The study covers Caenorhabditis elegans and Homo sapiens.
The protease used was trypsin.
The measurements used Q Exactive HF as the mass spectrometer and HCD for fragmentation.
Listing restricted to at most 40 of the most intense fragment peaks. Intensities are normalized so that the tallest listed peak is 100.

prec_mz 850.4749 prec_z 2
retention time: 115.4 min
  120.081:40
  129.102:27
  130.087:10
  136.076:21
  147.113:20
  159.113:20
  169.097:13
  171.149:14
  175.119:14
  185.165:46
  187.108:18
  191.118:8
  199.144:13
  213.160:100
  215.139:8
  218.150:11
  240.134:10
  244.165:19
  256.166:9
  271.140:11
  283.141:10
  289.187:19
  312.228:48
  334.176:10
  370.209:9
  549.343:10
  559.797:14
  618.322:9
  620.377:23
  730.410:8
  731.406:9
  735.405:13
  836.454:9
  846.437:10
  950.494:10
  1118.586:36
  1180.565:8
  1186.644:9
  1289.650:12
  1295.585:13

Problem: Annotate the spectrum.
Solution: y1 +K at 147.113, y2 +A at 218.150, y3 +A at 289.187, y5 +FI at 549.343, y6 +A at 620.377, y7 +N[Deamidated] at 735.405, y8 +T at 836.454, y9 +N at 950.494, y11 +PA at 1118.586, y11^2 at 559.797, y13 +GN at 1289.650, b2 +VI at 213.160, b3 +V at 312.228, y1-H2O at 129.102, y1-NH3 at 130.087, a2 at 185.165, int(PA) at 169.097, int(VV-CO) at 171.149, int(VV) at 199.144, int(VVG) at 256.166, int(VGN) at 271.140, int(NPA) at 283.141, int(VVGN) at 370.209, immonium F at 120.081

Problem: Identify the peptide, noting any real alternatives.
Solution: VIVVGNPANTN[Deamidated]AFIAAK
Confidence: 0.99
Could also be: n/a

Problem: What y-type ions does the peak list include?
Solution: y1, y2, y3, y5, y6, y7, y8, y9, y11 and y13.

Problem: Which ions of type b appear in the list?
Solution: b2 and b3.